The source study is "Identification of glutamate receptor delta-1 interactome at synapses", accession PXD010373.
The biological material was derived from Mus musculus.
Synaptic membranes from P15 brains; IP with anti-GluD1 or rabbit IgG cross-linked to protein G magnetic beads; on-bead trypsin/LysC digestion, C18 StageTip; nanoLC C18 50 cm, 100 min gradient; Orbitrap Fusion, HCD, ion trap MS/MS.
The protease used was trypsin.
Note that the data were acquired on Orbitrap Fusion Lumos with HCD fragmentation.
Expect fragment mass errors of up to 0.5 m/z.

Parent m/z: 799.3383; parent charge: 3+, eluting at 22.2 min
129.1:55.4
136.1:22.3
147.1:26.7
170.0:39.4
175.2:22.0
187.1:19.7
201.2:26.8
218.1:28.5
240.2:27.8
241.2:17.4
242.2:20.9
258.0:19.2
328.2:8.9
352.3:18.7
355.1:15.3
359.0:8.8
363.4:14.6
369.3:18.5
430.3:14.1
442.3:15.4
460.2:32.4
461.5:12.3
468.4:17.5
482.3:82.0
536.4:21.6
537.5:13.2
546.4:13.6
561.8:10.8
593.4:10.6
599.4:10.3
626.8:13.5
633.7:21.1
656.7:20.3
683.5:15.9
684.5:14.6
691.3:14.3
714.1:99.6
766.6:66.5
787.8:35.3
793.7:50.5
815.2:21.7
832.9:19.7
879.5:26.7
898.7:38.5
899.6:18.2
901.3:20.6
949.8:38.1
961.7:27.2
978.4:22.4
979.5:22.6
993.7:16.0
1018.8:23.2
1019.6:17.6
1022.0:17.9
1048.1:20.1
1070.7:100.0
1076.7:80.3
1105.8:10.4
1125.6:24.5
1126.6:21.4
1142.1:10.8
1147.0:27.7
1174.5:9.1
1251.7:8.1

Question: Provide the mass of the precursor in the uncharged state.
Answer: 2394.993 Da, which is the difference m/z − 1.00728 multiplied by 3.

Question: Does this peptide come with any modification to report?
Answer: None to report.

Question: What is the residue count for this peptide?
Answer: A total of 19 residues.

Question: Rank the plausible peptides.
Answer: NMDDYEDFDEKRNTYPSEK (firm, 99%)

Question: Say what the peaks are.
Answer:
m/z 129.1: y1-H2O+
m/z 136.1: immonium Y
m/z 147.1: y1+
m/z 218.1: a2+
m/z 258.0: y2-H2O+
m/z 442.3: y4-H2O+ or b7++
m/z 460.2: y4+
m/z 561.8: y9++
m/z 626.8: y10++
m/z 793.7: parent-H2O+++
m/z 815.2: y13++
m/z 879.5: y14++
m/z 1018.8: y16++
m/z 1125.6: b18++
m/z 1251.7: y10+

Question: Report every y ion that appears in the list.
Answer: y1, y4, y9, y10, y13, y14 and y16.

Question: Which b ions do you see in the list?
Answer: b18.